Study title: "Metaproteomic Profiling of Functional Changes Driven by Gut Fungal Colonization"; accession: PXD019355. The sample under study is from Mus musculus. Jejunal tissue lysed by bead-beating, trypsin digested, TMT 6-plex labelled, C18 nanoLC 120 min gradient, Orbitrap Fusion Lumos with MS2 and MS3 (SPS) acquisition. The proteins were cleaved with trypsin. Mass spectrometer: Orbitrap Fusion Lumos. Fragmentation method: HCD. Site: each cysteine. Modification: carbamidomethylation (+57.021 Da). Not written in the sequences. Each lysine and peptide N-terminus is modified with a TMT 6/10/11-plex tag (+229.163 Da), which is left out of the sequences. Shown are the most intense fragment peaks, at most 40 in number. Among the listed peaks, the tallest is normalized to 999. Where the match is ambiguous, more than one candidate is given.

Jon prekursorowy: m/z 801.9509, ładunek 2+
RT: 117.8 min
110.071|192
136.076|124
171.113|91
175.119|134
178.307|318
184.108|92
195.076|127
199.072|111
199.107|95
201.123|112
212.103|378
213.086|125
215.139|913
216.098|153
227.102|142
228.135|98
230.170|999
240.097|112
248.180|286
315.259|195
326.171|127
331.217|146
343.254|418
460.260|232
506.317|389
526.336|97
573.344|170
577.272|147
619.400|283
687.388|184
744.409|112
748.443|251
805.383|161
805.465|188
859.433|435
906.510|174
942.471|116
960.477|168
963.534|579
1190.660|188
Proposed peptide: LYLEGTGINPTPV
Match probability: 0.99
Modified residues: only the fixed ones
Elemental formula: C71[13C]4H120N15[15N]O22
Theoretical neutral mass: 1601.8868 Da
Backbone bonds with an ion: 9 of 12
From protein: NAD kinase 2, mitochondrial (Nadk2, Q8C5H8)
Protein's organism: Mus musculus
Order not shown by the fragments: I8-N9, P10-T11, P12-V13
Assignments: 136.076 is imm Y | 215.139 is y2 | 216.098 is internal GTG | 230.170 is cleaved tag | 315.259 is a1 | 343.254 is b1 | 506.317 is b2 | 619.400 is b3 | 748.443 is b4 | 805.465 is b5 | 906.510 is b6 | 963.534 is b7 | 1190.660 is b9